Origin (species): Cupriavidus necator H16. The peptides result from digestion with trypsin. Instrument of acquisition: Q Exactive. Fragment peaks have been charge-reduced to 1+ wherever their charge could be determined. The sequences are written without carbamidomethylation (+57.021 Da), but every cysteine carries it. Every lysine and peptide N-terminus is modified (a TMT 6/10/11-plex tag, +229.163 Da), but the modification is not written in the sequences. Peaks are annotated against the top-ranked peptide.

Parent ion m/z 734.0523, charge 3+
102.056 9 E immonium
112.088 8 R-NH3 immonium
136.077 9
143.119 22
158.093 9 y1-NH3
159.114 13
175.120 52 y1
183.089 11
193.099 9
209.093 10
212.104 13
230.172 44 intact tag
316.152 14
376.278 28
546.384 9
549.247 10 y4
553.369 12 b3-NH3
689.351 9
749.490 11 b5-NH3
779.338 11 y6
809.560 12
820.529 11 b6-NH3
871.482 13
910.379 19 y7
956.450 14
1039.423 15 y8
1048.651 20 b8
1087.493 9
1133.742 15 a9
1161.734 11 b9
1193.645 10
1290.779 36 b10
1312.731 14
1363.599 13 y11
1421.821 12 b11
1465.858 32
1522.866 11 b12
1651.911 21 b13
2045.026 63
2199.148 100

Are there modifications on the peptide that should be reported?
Modifications to report: none.

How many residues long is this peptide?
17 residues in total.

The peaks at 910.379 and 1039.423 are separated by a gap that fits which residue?
Observed difference: 129.044. Matching residue: glutamate (E). Residue mass: 129.043.

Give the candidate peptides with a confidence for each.
IARPVAPNLEMTEVCDR
Confidence: secure